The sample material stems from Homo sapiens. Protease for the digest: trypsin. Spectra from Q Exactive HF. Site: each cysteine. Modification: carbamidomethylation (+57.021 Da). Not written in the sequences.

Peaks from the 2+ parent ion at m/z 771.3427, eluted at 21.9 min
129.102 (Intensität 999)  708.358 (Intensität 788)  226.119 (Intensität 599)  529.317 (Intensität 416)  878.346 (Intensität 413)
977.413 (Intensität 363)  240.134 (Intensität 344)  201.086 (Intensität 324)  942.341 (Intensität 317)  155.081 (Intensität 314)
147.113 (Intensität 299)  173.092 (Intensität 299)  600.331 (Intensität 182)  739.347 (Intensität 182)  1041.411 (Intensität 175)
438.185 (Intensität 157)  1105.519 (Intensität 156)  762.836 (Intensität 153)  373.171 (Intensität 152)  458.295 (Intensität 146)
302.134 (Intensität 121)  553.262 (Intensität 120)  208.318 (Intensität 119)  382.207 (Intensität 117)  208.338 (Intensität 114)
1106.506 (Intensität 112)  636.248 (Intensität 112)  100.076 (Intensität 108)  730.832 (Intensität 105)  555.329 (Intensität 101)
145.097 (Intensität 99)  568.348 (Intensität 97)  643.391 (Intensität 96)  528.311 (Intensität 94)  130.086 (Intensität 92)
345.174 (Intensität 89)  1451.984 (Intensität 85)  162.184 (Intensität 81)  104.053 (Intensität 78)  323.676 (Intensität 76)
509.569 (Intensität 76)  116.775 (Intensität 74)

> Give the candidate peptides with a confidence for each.
ATAEKVNQDM[Oxidation]CMK
Confidence in the match: fairly confident, 95%

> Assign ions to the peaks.
- 104.053: immonium M
- 129.102: y1-H2O
- 130.086: y1-NH3
- 145.097: a2
- 147.113: y1
- 155.081: b2-H2O
- 173.092: b2
- 226.119: b3-H2O
- 302.134: internal TAE
- 345.174: a4
- 373.171: b4
- 438.185: y3
- 600.331: b6
- 636.248: y5-CH4SO
- 762.836: p-NH3++
- 878.346: y7-CH4SO
- 942.341: y7
- 977.413: y8-CH4SO
- 1041.411: y8
- 1105.519: y9-CH4SO

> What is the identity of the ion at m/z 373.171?
m/z 373.171 = b4; the first 4 residues (ATAE), charge 1+.